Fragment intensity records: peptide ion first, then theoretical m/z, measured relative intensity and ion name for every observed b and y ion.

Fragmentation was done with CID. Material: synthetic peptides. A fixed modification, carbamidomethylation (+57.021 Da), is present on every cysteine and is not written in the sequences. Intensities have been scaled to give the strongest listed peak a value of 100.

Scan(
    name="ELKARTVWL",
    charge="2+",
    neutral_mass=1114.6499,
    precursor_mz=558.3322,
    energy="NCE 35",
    productMz=np.array([243.134,318.181,350.211,371.229,373.221,417.250,437.269,442.266,492.785,493.811,518.297,598.367,674.398,699.415,745.436,798.483,873.531,984.562,986.615]),
    y=np.array([3,52,1,2,1,2,60,4,49,100,4,4,16,3,49,41,18,4,1]),
    label=["b2","y2","b6++","b3","y6++","y3","y7++","b4","b8++","y8++","y4","b5","y5","b6","y6","b7","y7","b8","y8"]
)

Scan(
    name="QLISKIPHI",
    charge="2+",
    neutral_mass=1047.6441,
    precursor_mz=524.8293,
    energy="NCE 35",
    productMz=np.array([240.152,242.150,269.161,304.200,342.226,347.716,355.234,366.214,404.258,442.266,459.282,460.800,479.298,570.361,607.393,683.445,694.425,780.498,807.509,917.557,920.593]),
    y=np.array([1,29,16,1,3,7,34,76,18,14,100,34,57,13,15,33,65,3,88,6,4]),
    label=["y4++","b2","y2","y5++","b6++","y6++","b3","y3","y7++","b4","b8++","y8++","y4","b5","y5","b6","y6","b7","y7","b8","y8"]
)

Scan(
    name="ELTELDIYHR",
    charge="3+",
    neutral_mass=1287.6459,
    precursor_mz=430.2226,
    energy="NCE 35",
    productMz=np.array([175.119,238.124,243.134,294.666,312.178,344.182,352.180,408.722,473.224,473.243,475.241,523.767,580.309,586.308,588.325,701.335,703.352]),
    y=np.array([5,1,3,5,1,2,75,100,62,62,1,40,1,2,9,1,1]),
    label=["y1","y3++","b2","y4++","y2","b3","y5++","y6++","b4","y7++","y3","y8++","y9++","b5","y4","b6","y5"]
)

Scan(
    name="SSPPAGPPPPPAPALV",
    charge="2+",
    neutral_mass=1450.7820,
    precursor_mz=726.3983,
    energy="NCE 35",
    productMz=np.array([231.170,272.124,302.207,369.177,399.260,440.214,470.297,497.235,567.350,594.288,664.403,691.341,761.456,788.394,858.508,885.446,955.561,982.499,1012.583,1053.536,1083.620,1150.589,1180.672,1221.626,1277.725,1334.710]),
    y=np.array([11,2,1,3,64,44,1,39,6,16,13,11,12,9,14,4,61,4,100,90,3,2,4,48,1,2]),
    label=["y2","b3","y3","b4","y4","b5","y5","b6","y6","b7","y7","b8","y8","b9","y9","b10","y10","b11","y11","b12","y12","b13","y13","b14","y14","b15"]
)

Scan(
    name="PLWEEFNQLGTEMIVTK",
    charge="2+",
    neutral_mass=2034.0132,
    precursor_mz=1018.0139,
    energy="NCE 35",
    productMz=np.array([347.229,397.223,460.313,496.278,526.266,560.308,591.353,617.329,655.309,720.396,755.385,802.377,821.444,878.465,912.945,916.420,969.487,991.549,1044.479,1119.608,1157.563,1214.584,1233.651,1315.632,1380.719,1444.674,1509.762,1575.715,1638.804,1688.799,1787.867,1824.884,1888.915,1937.968]),
    y=np.array([15,5,8,2,14,1,11,1,21,12,3,20,15,100,24,10,3,57,19,21,36,6,50,5,43,9,28,7,16,19,13,5,3,1]),
    label=["y3","b3","y4","y9++","b4","y10++","y5","y11++","b5","y6","y13++","b6","y7","y8","y15++","b7","y16++","y9","b8","y10","b9","b10","y11","b11","y12","b12","y13","b13","y14","b14","b15","y15","b16","y16"]
)

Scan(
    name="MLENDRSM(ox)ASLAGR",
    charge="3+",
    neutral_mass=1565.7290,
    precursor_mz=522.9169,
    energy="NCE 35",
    productMz=np.array([152.092,175.119,208.634,232.140,245.132,252.150,287.669,303.178,361.187,374.174,380.176,404.703,416.262,423.692,482.753,488.217,497.210,503.294,532.729,540.267,574.331,576.245,597.288,603.244,632.787,661.810,718.352,721.366,759.345,808.398,846.377,964.499,993.413,1064.450,1151.482]),
    y=np.array([1,1,1,1,14,1,1,4,1,4,1,1,7,2,8,4,7,8,1,4,7,3,20,2,2,100,48,1,1,1,1,1,1,1,1]),
    label=["y3++","y1","y4++","y2","b2","y5++","y6++","y3","y7++","b3","b6++","y8++","y4","b7++","y9++","b4","b8++","y5","b9++","y10++","y6","b10++","y11++","b5","b11++","y12++","y13++","y7","b6","y8","b7","y9","b8","b9","b10"]
)

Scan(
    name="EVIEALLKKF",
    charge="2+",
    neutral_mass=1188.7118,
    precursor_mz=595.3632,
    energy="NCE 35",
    productMz=np.array([229.118,294.181,324.726,342.202,360.244,422.276,424.766,471.245,481.308,512.824,530.842,535.360,542.282,648.444,655.366,719.481,768.450,848.524,896.545,961.608,1024.640,1060.677]),
    y=np.array([20,52,1,9,3,31,13,8,100,31,21,36,19,28,42,62,59,61,14,54,19,1]),
    label=["b2","y2","y5++","b3","y6++","y3","y7++","b4","y8++","b9++","y9++","y4","b5","y5","b6","y6","b7","y7","b8","y8","b9","y9"]
)

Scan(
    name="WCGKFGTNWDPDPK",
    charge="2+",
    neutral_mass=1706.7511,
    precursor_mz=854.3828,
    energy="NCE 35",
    productMz=np.array([244.166,347.117,359.193,404.139,419.189,436.201,456.245,476.211,515.235,532.234,571.272,626.764,652.817,675.290,679.302,681.328,732.804,736.324,757.352,761.343,781.330,837.371,871.394,951.414,972.442,1029.464,1137.493,1176.532,1252.520,1304.627,1349.573,1361.648,1464.600,1521.679,1561.653]),
    y=np.array([11,2,1,1,1,1,28,1,1,1,2,1,1,1,4,2,4,1,3,3,2,8,2,1,1,5,2,8,69,1,1,5,100,1,1]),
    label=["y2","b2","y3","b3","b7++","y7++","y4","b8++","y9++","b4","y5","b10++","y11++","b11++","b5","y12++","b12++","b6","y6","y13++","b13++","b7","y7","b8","y8","y9","b9","y10","b10","y11","b11","y12","b12","y13","b13"]
)

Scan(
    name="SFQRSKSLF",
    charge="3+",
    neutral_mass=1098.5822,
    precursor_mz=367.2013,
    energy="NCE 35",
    productMz=np.array([166.086,235.108,260.137,279.170,291.168,303.653,363.166,367.701,411.217,433.248,467.759,494.297,506.782,519.267,581.329,606.299,734.394]),
    y=np.array([35,19,3,1,1,2,1,1,4,100,51,2,23,1,2,1,1]),
    label=["y1","b2","b4++","y2","y5++","b5++","b3","b6++","b7++","y7++","b8++","y4","y8++","b4","y5","b5","b6"]
)

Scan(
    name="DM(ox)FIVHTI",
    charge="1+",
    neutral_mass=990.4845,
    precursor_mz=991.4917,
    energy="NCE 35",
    productMz=np.array([370.208,410.138,469.277,523.222,582.361,622.291,729.429,759.349,860.397,876.465]),
    y=np.array([30,10,22,17,5,19,5,83,100,44]),
    label=["y3","b3","y4","b4","y5","b5","y6","b6","b7","y7"]
)